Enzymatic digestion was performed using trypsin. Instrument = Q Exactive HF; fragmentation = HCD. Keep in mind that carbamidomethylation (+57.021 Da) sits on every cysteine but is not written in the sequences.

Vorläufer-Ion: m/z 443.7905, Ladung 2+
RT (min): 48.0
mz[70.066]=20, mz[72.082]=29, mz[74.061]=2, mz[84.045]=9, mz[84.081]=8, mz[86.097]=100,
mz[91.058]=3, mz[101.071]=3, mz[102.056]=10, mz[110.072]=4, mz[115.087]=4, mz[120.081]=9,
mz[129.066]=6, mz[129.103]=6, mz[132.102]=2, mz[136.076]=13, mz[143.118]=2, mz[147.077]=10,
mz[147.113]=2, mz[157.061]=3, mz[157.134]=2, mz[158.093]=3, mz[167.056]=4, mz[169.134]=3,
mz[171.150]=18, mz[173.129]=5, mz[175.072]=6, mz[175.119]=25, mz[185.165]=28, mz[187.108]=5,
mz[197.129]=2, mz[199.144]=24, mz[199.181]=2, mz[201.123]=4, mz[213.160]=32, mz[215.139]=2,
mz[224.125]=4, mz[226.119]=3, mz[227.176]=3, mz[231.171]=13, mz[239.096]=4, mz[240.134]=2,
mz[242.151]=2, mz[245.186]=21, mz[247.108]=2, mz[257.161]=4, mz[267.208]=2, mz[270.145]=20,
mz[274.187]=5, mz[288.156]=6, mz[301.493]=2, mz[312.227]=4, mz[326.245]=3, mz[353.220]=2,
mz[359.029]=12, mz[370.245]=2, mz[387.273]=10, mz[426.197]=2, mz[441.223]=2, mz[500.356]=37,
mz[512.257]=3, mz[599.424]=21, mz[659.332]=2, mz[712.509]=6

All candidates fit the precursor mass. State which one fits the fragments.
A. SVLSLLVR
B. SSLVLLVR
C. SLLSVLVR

Option B: SSLVLLVR.

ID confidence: 99%
Annotation: 86.10 -> immonium L/I, 500.36 -> y4, 213.16 -> LV internal, 72.08 -> immonium V, 185.17 -> LV-CO internal, 175.12 -> y1, 599.42 -> y5, 270.15 -> b3-H2O, 147.08 -> a2, 387.27 -> y3, 175.07 -> b2, 712.51 -> y6, 288.16 -> b3, 173.13 -> SL-CO internal, 274.19 -> y2, 201.12 -> SL internal, 257.16 -> y2-NH3, 158.09 -> y1-NH3, 326.25 -> LVL internal, 227.18 -> LL internal, 157.06 -> b2-H2O, 199.18 -> LL-CO internal, 370.25 -> y3-NH3